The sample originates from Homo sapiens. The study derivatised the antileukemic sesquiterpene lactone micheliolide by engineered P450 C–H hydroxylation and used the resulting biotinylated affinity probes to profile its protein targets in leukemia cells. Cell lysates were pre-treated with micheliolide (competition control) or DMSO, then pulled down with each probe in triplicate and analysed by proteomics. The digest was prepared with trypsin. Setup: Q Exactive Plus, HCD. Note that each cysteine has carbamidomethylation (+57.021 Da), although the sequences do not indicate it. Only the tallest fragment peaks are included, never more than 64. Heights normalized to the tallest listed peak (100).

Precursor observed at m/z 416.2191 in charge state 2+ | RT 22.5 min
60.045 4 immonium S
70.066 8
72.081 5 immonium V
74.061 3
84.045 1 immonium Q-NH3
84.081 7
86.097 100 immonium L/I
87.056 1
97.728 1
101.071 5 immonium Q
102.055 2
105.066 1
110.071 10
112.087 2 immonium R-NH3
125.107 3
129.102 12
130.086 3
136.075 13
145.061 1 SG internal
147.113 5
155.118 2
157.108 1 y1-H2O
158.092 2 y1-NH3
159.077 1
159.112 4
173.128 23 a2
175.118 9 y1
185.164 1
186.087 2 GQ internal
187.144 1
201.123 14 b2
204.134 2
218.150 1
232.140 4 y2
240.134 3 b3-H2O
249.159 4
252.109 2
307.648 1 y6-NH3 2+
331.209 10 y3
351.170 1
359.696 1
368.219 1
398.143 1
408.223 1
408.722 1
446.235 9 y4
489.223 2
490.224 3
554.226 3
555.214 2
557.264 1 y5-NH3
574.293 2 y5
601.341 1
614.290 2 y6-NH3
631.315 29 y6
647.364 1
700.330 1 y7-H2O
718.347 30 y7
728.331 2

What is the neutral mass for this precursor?
830.424 Da, from (m/z − 1.00728) × 2.

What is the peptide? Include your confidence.
LSGQDVGR - secure